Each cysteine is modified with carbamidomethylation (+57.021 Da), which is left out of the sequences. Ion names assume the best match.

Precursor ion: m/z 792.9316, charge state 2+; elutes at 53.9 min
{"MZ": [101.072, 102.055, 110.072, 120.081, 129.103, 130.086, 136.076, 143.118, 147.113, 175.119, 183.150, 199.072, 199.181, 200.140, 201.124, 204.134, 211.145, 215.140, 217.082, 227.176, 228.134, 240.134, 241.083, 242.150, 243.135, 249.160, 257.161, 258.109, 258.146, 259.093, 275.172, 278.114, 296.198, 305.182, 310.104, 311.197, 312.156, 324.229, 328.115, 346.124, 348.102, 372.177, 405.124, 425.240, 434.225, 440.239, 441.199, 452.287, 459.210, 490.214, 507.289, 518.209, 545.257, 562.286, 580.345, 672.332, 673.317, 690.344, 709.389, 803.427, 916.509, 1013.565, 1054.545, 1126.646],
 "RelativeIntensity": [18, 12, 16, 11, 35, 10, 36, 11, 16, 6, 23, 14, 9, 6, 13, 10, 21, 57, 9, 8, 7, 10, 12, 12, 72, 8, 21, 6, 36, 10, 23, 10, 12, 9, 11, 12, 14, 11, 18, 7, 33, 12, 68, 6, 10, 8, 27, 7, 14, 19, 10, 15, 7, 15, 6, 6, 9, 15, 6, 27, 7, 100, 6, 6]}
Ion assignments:
101.072,imm. Q
102.055,imm. E
129.103,y1-H2O
130.086,y1-NH3
147.113,y1
204.134,y2
215.140,a2
243.135,b2
305.182,y3
324.229,int. LPI
328.115,int. EES-H2O
346.124,int. EES
372.177,b3
434.225,y4
441.199,b4-H2O
452.287,int. PILQ
459.210,b4
507.289,y9²⁺
545.257,y5-NH3
562.286,y5
580.345,int. PILQQ
672.332,y6-H2O
673.317,y6-NH3
690.344,y6
709.389,int. PILQQE
803.427,y7
916.509,y8
1013.565,y9
1126.646,y10
Peptide: LEESLPILQQETGK (near certain, 99%)
Molecular formula: C69H117N17O25; Calculated mass: 1583.8407 Da; Mass error: +5.0 ppm; Explained intensity: 51%; Protein: Perilipin 3 (PLIN3, A0A9L0SRM1); Neutral mass: 1583.849 Da; Order taken from the database: L1-E2

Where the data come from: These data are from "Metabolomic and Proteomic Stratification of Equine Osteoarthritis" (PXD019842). organism=Equus caballus. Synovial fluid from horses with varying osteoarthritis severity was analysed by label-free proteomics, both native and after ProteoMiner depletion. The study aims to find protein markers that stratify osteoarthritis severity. Sample details: material: synovial fluid; extract: ProteoMiner depleted. Proteolysis was carried out with trypsin. Spectrometer: Q Exactive.